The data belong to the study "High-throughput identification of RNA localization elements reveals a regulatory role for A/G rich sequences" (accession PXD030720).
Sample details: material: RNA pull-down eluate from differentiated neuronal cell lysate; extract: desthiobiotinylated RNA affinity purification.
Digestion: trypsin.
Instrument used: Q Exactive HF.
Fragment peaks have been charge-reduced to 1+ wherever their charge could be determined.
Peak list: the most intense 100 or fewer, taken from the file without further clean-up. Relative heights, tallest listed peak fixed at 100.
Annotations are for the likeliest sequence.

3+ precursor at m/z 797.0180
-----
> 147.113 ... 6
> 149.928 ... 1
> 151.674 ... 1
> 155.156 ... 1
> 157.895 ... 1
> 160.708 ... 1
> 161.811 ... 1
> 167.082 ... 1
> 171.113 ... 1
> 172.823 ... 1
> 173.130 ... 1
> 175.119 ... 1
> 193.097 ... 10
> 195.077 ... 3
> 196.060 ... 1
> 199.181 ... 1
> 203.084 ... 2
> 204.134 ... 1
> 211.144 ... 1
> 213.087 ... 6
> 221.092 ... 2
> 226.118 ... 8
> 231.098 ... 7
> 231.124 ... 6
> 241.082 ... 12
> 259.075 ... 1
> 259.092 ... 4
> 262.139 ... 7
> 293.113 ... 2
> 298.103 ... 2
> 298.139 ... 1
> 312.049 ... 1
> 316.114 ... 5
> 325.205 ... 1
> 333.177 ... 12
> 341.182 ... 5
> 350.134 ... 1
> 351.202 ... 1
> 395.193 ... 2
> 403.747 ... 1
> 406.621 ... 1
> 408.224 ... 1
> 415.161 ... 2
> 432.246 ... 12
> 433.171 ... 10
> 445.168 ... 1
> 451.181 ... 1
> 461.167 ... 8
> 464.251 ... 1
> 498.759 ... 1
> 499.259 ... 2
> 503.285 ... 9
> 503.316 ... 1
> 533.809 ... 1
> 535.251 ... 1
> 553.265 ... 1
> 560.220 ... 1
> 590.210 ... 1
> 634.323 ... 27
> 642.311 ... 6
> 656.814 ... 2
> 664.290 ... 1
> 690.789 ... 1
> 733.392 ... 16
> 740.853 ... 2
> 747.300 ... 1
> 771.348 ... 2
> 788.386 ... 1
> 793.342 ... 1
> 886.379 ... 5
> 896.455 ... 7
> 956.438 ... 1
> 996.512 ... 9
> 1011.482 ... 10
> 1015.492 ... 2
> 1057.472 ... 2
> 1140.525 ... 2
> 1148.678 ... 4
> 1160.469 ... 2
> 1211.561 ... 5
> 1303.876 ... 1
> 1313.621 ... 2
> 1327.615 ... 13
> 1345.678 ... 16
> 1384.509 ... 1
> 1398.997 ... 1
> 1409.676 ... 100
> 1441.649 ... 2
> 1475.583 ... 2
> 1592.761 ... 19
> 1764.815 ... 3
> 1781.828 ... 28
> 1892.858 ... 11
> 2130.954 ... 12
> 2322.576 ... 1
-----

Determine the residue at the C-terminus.
Lysine, i.e. K.

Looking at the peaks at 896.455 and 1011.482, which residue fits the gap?
The gap amounts to 115.027; the matching residue is aspartate (D) at residue mass 115.027.

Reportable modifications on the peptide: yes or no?
None.

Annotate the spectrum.
y1 +K (147.113), y2 +D (262.139), y3 +A (333.177), y4 +V (432.246), y5 +A (503.285), y6 +M (634.323), y7 +V (733.392), y8 +Y (896.455), y9 +D (1011.482), y10 +E (1140.525), y11 +A (1211.561), y13 +TE (1441.649), y16 +PDK (1781.828), y19 +GYE (2130.954), b2 +EE (259.092), b3 +G (316.114), b13^2+ (747.300), y16-NH3 (1764.815), y17-H2O (1892.858), y19-NH3^2+ (1057.472), b2-H2O (241.082), b3-H2O (298.103), b4-H2O (461.167), b5-H2O (590.210), b10-H2O (1160.469), b13-H2O (1475.583), a2 (231.098), internal AV (171.113), internal GY-CO (193.097), internal MA (203.084), internal PD (213.087), internal GY (221.092), internal YE (293.113), internal PDK (341.182), internal EGY (350.134), internal PDKTEA (642.311)

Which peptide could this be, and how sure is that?
EEGYEPDKTEAEDYVMAVADK, probability 0.99

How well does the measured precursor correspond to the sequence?
+0.3 ppm, based on a calculated m/z of 797.0178.

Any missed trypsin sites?
1, on the C-terminal side of K8.

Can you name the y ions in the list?
y1, y2, y3, y4, y5, y6, y7, y8, y9, y10, y11, y13, y16 and y19.

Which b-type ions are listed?
b2, b3 and b13.